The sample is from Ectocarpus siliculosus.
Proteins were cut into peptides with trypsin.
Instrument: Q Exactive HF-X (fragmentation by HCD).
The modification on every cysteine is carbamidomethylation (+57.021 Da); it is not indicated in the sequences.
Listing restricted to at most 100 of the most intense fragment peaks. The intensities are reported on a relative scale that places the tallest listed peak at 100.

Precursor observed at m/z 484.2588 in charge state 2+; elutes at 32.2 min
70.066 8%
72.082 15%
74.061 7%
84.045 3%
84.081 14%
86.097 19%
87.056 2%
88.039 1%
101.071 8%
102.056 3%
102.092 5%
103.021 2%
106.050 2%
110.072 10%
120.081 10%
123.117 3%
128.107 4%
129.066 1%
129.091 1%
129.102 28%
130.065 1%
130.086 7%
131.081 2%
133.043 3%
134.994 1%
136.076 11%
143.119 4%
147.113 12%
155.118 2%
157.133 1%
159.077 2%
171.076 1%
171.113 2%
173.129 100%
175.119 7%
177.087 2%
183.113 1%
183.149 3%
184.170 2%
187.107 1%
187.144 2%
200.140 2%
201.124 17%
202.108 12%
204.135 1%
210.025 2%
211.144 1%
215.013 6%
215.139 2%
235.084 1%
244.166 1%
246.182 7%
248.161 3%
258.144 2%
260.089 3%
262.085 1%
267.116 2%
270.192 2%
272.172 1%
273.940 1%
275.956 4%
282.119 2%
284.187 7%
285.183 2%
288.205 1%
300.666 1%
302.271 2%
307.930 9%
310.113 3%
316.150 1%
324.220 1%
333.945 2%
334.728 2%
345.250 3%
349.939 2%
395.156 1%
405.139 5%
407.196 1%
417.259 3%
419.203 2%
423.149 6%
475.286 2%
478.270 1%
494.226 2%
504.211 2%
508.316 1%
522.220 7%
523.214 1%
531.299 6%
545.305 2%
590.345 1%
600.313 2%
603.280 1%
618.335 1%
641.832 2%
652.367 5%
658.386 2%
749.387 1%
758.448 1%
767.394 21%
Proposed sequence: TVDGSYVVK
Probability correct: 99%
Could also be: nothing close
PTMs: none | Mass error: +0.9 ppm | Explained intensity: 51% | Cleavages seen: 6 of 8 | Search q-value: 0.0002
Matched peaks: imm. V = 72.082, a1 = 74.061, imm. K-NH3 = 84.081, imm. D = 88.039, y1-H2O = 129.102, y1-NH3 = 130.086, imm. Y = 136.076, y1 = 147.113, a2 = 173.129, b2-H2O = 183.113, b2 = 201.124, y2 = 246.182, internal-DGS = 260.089, b3 = 316.150, y3 = 345.250, internal-GSYV = 407.196, internal-DGSY = 423.149, y4 = 508.316, y6 = 652.367, y7-H2O = 749.387, y7 = 767.394